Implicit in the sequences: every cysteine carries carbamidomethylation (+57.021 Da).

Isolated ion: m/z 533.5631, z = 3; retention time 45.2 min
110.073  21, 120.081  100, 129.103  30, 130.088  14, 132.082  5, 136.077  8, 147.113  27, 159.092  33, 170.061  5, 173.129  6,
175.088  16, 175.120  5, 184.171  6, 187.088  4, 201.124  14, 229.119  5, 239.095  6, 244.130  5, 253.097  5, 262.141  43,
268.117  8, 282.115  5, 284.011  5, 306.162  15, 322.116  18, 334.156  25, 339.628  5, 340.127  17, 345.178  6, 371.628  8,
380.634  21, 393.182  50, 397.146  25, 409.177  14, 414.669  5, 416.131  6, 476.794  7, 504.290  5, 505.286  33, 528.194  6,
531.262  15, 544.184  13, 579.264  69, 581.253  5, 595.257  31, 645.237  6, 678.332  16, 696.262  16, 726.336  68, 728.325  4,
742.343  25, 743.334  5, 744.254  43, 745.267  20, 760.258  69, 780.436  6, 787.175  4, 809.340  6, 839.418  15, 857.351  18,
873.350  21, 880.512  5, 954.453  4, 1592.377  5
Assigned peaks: 147.113 [y(1)] | 262.141 [y(2)] | 393.182 [y(3)] | 579.264 [y(4)] | 726.336 [y(5)] | 839.418 [y(6)] | 954.453 [y(7)] | 340.127 [b(3)] | 397.146 [b(4)] | 544.184 [b(5)] | 645.237 [b(6)] | 760.258 [b(7)] | 380.634 [b(7)²⁺] | 873.350 [b(8)] | 129.103 [y(1)-H2O] | 130.088 [y(1)-NH3] | 244.130 [y(2)-H2O] | 322.116 [b(3)-H2O] | 696.262 [b(7)-CH4SO] | 371.628 [b(7)-H2O²⁺] | 201.124 [int. DI-CO] | 229.119 [int. DI] | 306.162 [int. FW-CO] | 334.156 [int. FW] | 110.073 [Imm-H] | 120.081 [Imm-F] | 159.092 [Imm-W]
Suggested sequence: SDHGM(+15.99)TDIFWMDK
Confidence: confident
PTMs: oxidation on M5
Elemental formula: C69H99N17O23S2
Theoretical neutral mass: 1597.6541 Da
Explained intensity: 66%
Cleavages seen: 10 of 12
Protein's organism: Homo sapiens

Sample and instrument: The biological source of the sample is Homo sapiens. Fragmentation by HCD.